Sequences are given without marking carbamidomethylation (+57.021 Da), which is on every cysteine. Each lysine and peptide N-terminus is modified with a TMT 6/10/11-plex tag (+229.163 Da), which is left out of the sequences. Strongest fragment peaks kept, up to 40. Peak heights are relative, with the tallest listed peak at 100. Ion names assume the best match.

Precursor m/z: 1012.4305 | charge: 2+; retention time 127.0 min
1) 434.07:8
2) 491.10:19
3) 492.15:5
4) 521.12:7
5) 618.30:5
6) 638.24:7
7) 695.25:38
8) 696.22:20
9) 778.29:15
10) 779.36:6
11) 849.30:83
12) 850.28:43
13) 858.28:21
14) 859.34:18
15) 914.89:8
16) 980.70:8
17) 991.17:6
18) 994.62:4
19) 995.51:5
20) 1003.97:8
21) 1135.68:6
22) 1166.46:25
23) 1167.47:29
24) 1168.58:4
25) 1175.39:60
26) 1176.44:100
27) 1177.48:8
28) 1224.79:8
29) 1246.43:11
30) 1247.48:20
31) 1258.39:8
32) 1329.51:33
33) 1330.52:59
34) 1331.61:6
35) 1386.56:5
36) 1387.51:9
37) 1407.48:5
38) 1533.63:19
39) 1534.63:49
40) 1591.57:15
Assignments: 434.07: y4, 491.10: y5 +G, 638.24: y6 +F, 695.25: y7 +G, 858.28: y8 +Y, 1175.39: y11 +PGY, 1246.43: y12 +A, 618.30: b3 +CDL, 778.29: b4 +C, 849.30: b5 +A, 1166.46: b8 +PGY, 1329.51: b9 +Y, 1386.56: b10 +G, 1533.63: b11 +F, 492.15: y5 isotope, 696.22: y7 isotope, 779.36: b4 isotope, 850.28: b5 isotope
Proposed peptide: CDLCAPGYYGFGPTGC
Estimated confidence: near certain, 99%
Could also be: none found
Modifications: only the fixed ones | Elemental formula: C85[13C]4H127N20[15N]O27S3 | Monoisotopic mass: 2022.8477 Da | Cleavages seen: 8 of 15 | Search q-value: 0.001 | Species: Homo sapiens | Measured neutral mass: 2022.846 Da | Termini: one end was not made by the enzyme | Residues the ladder does not order: C1-L3, P6-Y8, P13-C16

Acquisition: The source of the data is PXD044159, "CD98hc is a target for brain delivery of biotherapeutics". This one is from Homo sapiens. Digestion enzyme: trypsin. Instrument = Orbitrap Fusion; fragmentation = CID. The fragment scans are low resolution (about ±0.5 m/z).